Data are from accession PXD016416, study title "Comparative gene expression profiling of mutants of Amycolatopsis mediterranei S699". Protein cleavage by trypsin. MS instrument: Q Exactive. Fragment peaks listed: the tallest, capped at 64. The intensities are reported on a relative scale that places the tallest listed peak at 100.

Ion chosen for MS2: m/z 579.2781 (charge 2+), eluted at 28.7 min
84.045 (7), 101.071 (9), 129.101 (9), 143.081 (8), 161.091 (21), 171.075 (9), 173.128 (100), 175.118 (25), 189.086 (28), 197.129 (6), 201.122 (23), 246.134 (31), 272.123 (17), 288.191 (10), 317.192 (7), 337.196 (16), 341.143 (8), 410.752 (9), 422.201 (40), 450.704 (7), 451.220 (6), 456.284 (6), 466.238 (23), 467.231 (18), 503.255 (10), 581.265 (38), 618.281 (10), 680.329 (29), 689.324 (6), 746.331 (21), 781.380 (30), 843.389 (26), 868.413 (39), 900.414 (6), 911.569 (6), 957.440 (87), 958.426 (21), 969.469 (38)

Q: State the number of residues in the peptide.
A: 10 residues.

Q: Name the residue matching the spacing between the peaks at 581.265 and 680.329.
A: Taking the difference yields 99.064, in agreement with valine (V), residue mass 99.068.

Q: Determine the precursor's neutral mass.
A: 1156.542 Da, where the mass equals 2 times (m/z − 1.00728).

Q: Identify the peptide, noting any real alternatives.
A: TSTSTVDYQR, probability 99%

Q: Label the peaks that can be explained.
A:
* 84.045 = immonium Q-NH3
* 101.071 = immonium Q
* 161.091 = a2
* 171.075 = b2-H2O
* 175.118 = y1
* 189.086 = b2
* 272.123 = b3-H2O
* 466.238 = y3
* 581.265 = y4
* 680.329 = y5
* 781.380 = y6
* 868.413 = y7

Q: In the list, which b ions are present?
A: b2.

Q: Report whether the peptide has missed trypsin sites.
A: No.

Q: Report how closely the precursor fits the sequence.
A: Taking 579.2753 as the calculated m/z, the error equals +4.8 ppm.

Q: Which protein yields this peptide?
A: Carboxymethylenebutenolidase (RAM_01380, A0A9R0U5Q5), residues 2 to 11.